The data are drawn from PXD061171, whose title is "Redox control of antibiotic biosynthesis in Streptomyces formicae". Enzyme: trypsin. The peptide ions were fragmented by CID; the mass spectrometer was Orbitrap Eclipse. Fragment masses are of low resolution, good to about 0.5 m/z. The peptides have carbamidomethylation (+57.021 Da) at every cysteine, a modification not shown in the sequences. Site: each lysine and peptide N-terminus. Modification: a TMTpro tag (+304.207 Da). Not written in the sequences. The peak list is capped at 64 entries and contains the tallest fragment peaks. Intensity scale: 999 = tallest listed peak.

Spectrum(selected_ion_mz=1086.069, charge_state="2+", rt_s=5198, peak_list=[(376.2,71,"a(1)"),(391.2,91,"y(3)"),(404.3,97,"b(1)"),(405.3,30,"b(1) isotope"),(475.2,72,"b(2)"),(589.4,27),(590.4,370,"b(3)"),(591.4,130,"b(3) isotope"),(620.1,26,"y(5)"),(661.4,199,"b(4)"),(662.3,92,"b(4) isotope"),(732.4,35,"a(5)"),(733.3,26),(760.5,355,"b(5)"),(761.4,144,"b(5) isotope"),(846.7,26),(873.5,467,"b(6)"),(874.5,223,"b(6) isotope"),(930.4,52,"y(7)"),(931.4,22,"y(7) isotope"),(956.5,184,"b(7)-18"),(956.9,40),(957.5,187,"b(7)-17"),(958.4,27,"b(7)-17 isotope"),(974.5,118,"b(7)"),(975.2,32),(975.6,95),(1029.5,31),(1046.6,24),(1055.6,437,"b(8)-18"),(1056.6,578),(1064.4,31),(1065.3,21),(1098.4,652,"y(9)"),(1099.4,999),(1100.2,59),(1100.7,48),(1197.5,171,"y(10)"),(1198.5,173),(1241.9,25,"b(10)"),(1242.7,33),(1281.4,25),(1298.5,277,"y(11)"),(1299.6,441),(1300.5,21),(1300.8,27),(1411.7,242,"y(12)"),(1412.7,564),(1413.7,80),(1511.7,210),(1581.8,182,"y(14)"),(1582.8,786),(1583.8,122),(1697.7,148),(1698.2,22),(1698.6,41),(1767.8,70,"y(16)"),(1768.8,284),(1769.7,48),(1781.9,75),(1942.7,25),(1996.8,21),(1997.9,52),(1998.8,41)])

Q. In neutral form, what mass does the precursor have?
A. From (m/z − 1.00728) × 2 we get 2170.123 Da.

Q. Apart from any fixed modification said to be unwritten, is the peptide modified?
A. The answer is no.

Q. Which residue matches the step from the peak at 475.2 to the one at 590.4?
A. The gap is 115.2, which matches aspartate (D), residue mass 115.0.

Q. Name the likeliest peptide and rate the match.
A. VADAVITVPAYFNDSER
Conf.: 99%

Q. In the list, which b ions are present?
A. b1, b2, b3, b4, b5, b6, b7 and b10.